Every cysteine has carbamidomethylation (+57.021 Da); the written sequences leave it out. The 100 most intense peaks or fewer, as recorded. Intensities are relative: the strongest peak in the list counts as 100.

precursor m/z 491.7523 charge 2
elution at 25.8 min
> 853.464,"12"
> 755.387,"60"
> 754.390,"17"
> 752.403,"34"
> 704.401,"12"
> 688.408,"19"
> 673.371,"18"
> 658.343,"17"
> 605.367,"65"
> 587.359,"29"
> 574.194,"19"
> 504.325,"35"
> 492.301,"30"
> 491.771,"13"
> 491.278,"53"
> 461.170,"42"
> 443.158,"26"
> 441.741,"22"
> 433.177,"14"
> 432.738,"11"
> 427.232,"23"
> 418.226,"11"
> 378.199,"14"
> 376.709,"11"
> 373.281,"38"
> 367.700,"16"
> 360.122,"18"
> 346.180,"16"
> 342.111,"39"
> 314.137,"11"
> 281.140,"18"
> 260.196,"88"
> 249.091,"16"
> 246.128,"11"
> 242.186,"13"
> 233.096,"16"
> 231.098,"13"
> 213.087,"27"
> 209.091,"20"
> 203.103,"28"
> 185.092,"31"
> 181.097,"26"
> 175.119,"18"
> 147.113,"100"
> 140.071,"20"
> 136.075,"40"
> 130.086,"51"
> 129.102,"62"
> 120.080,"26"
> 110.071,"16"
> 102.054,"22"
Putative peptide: ETM(+15.99)TMILK
Confidence: almost certain, 99%
PTMs: oxidation on M3
Chemical formula: C41H75N9O14S2
Theoretical neutral mass: 981.4875 Da
Error: +2.6 ppm
Intensity explained: 58%
Bonds covered: 7 of 7
Protein: Ribosomal protein S6 kinase alpha-3 (RPS6KA3, P51812)
Location: 275-282
Protein's organism: Homo sapiens
Residues the ladder does not order: none
Peak assignments:
102.054 a1+
129.102 y1-H2O+
130.086 y1-NH3+
147.113 y1+
203.103 a2+
213.087 b2-H2O+
231.098 b2+
233.096 internal TM
242.186 y2-H2O+
249.091 internal TM(+15.99)
260.196 y2+
314.137 b3-CH4SO+
346.180 internal TMI
360.122 b3-H2O+
367.700 y6-H2O++
373.281 y3+
376.709 y6++
418.226 y7-H2O++
427.232 y7++
461.170 b4-H2O+
504.325 y4+
587.359 y5-H2O+
605.367 y5+
688.408 y6-CH4SO+
752.403 y6+
853.464 y7+

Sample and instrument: The material is from Homo sapiens. Proteins were proteolysed with trypsin. Which fragmentation method? HCD.